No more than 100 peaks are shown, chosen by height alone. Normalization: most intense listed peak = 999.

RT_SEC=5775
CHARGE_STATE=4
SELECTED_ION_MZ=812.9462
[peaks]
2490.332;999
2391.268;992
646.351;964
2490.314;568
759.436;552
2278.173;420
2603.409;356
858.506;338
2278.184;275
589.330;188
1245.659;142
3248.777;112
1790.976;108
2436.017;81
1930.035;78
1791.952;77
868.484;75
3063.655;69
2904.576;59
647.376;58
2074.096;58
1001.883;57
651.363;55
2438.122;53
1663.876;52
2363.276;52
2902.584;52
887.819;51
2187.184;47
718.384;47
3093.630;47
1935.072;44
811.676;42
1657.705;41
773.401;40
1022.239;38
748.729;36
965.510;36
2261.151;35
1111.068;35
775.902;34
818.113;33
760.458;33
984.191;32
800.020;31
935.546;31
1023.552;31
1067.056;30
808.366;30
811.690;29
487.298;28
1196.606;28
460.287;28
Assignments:
- 460.287: y4+
- 589.330: y5+
- 646.351: y6+
- 759.436: y7+
- 858.506: y8+
- 1930.035: y18+
- 965.510: y18++
- 2187.184: y21+
- 1790.976: b17+
- 2074.096: b20+
- 1111.068: b21++
- 2278.173: b22+
- 2391.268: b23+
- 2490.332: b24+
- 1245.659: b24++
- 2603.409: b25+
- 868.484: b25+++
- 2902.584: b28+
- 1001.883: b29+++
- 651.363: b13-H2O++
- 2261.151: b22-NH3+
- 2363.276: a23+
- 3248.777: prec+
Ranking: {"VSIVGEHIVQGSLDDLKPGEFGIVLGEITAR": "very likely, 90%"}
PTMs: none
Formula: C145H238N38O46
Error: +3.2 ppm
Cleavages seen: 13 of 30
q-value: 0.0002

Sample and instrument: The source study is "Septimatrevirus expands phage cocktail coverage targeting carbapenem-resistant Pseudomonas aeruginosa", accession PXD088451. Protease for the digest: trypsin. MS/MS acquired on timsTOF HT.